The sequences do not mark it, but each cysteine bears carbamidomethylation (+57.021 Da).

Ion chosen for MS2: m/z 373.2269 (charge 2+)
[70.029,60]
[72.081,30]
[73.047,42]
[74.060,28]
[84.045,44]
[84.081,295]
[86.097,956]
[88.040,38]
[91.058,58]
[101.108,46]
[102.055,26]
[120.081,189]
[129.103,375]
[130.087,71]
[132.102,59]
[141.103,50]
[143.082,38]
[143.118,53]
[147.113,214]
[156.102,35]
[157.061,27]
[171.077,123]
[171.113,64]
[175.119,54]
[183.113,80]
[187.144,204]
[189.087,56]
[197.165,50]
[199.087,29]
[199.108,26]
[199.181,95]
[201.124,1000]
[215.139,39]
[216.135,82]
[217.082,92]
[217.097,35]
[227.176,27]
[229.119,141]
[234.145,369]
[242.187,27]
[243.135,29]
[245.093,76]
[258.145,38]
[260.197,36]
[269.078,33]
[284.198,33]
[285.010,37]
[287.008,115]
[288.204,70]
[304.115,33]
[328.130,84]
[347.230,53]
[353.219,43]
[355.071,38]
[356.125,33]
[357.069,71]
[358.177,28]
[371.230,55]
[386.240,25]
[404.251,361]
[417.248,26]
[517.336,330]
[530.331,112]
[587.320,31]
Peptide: N(+0.98)LIGISK (firm)
Modifications: deamidation on N1 | Formula: C33H60N8O11 | Calculated monoisotopic mass: 744.4382 Da | Precursor error: +1.5 ppm | Intensity explained: 66% | Bonds covered: 5 of 6 | Residues whose order the peaks leave open: N1-L2
Fragment annotation:
mz,ion
84.08,immonium K-NH3
86.10,immonium L/I
88.04,a1+
101.11,immonium K
129.10,y1-H2O+
130.09,y1-NH3+
143.12,int(IG-CO)
147.11,y1+
171.11,int(IG)
199.18,int(LI-CO)
201.12,a2+
216.14,y2-H2O+
227.18,int(LI)
229.12,b2+
234.15,y2+
258.15,int(GIS)
284.20,int(LIG)
347.23,y3+
371.23,int(IGIS)
386.24,y4-H2O+
404.25,y4+
517.34,y5+

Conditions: The sample is from Borreliella burgdorferi. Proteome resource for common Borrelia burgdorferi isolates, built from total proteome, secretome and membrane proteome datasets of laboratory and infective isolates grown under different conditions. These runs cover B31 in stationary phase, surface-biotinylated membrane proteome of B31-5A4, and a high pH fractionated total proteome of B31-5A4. Conditions of this sample: run type: fraction series; strain: B31-5A4; extract: total proteome, high pH reversed-phase fractionation; fraction: fraction 1.